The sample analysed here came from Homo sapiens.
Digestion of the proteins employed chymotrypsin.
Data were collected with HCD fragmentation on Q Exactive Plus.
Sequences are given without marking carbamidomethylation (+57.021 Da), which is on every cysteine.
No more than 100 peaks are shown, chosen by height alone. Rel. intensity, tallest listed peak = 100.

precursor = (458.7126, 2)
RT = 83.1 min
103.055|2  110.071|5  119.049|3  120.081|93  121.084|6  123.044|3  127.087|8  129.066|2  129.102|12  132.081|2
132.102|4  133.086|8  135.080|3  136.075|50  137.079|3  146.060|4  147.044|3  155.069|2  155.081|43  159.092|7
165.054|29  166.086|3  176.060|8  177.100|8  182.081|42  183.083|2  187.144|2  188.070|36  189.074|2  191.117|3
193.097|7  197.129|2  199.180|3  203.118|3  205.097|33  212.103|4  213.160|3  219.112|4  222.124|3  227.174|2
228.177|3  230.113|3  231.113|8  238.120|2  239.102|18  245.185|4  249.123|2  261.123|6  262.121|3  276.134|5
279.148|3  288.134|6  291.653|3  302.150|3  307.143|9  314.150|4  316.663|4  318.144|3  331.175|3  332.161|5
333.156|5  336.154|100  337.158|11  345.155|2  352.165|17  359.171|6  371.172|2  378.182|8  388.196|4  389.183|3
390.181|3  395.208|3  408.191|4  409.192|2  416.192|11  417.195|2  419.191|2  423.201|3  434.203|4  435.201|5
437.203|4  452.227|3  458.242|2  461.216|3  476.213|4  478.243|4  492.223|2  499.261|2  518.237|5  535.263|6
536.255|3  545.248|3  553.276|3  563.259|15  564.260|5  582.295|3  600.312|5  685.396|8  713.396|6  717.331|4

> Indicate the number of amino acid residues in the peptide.
9 residues.

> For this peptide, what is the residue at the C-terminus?
Y = tyrosine.

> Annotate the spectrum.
[(120.08, "imm F"), (121.08, "imm F isotope"), (127.09, "internal PG-CO"), (129.07, "internal AG"), (136.08, "imm Y"), (137.08, "imm Y isotope"), (155.08, "internal PG"), (177.10, "a2"), (182.08, "y1"), (183.08, "y1 isotope"), (191.12, "internal FA-CO"), (205.10, "b2"), (212.10, "internal AGT-H2O"), (219.11, "internal FA"), (230.11, "internal AGT"), (239.10, "y2"), (276.13, "internal GFA"), (318.14, "y3-H2O"), (333.16, "internal GFAG"), (336.15, "y3"), (337.16, "y3 isotope"), (352.17, "b3"), (395.21, "a4"), (419.19, "y4-H2O"), (423.20, "b4"), (437.20, "y4"), (476.21, "y5-H2O"), (563.26, "b6-H2O"), (564.26, "b6-H2O isotope"), (717.33, "b8-H2O")]

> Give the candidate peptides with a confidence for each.
FGFAGTPGY
Estimated probability: 99%

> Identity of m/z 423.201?
Assignment for m/z 423.201: b4, i.e. the first 4 residues (FGFA), charge 1+.

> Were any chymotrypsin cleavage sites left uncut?
The chain stayed uncut after F1 and F3, which makes 2.

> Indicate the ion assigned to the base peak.
The ion y3 accounts for m/z 336.154: the last 3 residues (PGY), charge 1+.